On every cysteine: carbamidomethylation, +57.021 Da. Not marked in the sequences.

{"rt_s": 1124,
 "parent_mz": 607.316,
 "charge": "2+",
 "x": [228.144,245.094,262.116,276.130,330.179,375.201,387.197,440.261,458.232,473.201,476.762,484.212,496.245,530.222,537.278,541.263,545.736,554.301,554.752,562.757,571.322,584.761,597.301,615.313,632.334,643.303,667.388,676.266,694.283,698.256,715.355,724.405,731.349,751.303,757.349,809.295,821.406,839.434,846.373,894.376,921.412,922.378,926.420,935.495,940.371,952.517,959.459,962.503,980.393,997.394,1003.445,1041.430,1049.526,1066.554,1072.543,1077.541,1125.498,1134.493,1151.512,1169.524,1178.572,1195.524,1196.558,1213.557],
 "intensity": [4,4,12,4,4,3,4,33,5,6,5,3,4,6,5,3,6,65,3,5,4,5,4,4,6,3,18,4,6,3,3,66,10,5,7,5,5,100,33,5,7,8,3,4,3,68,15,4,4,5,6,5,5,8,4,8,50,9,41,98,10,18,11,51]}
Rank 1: FNLDGINPAPR
Confidence in the match: 99%
Modified residues: none
Molecular formula: C54H84N16O16
Bonds covered: 7 of 10
Stretches of unproven order: P8-R11
Assignments:
b(2)-NH3 245.094
b(2) 262.116
b(3) 375.201
y(4) 440.261
b(4)-NH3 473.201
y(9)(2+) 476.762
b(5)-NH3 530.222
y(5)-NH3 537.278
y(5) 554.301
b(6)-NH3 643.303
y(6) 667.388
y(7) 724.405
b(7)-NH3 757.349
y(8) 839.434
y(9)-NH3 935.495
y(9) 952.517
y(10)-NH3 1049.526
y(10) 1066.554

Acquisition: Proteins were subjected to digestion with trypsin. The measurements were made on timsTOF Pro.